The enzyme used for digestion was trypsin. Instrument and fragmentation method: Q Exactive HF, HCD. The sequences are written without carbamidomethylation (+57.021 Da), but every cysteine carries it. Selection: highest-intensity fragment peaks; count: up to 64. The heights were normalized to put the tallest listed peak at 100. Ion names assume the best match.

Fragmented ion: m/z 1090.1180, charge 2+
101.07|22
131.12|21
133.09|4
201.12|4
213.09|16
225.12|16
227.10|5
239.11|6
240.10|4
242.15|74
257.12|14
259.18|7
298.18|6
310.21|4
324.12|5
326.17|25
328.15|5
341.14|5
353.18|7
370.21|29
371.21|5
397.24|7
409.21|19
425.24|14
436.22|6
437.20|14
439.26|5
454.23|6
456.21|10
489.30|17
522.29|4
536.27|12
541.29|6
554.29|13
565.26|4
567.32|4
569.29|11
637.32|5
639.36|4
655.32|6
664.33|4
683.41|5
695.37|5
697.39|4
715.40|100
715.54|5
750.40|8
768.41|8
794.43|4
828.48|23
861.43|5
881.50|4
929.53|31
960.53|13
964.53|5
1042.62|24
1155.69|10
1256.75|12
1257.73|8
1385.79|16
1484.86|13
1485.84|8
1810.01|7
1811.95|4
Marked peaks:
y4+: 489.30
y6+: 715.40
y7+: 828.48
y8+: 929.53
y9+: 1042.62
y10+: 1155.69
y11+: 1256.75
y12+: 1385.79
y13+: 1484.86
y16+: 1810.01
b2+: 242.15
b3+: 370.21
b6+: 695.37
b7+: 794.43
y6-H2O+: 697.39
y17-H2O++: 960.53
b2-NH3+: 225.12
b3-NH3+: 353.18
b5-NH3+: 565.26
PD internal: 213.09
PE internal: 227.10
QQ internal: 257.12
PDI internal: 326.17
PET internal: 328.15
QPD internal: 341.14
PDIV internal: 425.24
QPDI internal: 454.23
PETQ internal: 456.21
PDIVE internal: 554.29
PETQL internal: 569.29
PDIVET internal: 655.32
imm. Q: 101.07
Matches:
#1 LQQPDIVETLITLPETQLK: 0.99
Theoretical neutral mass: 2178.2148 Da
Neutral mass: 2178.221 Da